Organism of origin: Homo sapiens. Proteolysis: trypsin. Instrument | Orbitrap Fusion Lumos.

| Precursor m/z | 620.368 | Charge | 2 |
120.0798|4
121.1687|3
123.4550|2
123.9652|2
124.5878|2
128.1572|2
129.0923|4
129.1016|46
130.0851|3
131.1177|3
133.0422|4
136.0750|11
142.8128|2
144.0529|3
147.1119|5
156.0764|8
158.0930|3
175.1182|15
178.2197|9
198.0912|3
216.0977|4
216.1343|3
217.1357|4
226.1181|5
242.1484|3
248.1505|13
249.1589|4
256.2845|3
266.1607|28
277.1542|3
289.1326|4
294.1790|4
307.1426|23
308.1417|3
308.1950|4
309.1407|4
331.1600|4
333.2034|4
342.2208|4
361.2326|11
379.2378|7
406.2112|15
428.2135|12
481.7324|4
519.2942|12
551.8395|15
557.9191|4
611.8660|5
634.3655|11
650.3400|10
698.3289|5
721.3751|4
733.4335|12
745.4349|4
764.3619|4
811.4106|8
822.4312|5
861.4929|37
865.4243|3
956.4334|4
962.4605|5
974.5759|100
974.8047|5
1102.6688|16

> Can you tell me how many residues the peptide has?
10 residues long.

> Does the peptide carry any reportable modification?
No, none to report.

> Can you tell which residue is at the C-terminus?
Arginine, written R.

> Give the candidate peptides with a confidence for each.
HKLQVFQALR (99%)

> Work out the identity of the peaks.
120.08 is immonium F | 158.09 is y1-NH3 | 175.12 is y1 | 242.15 is int(LQ) | 248.15 is b2-H2O | 266.16 is b2 | 361.23 is b3-H2O | 551.84 is y9++ | 634.37 is y5 | 733.43 is y6 | 861.49 is y7 | 974.58 is y8 | 1102.67 is y9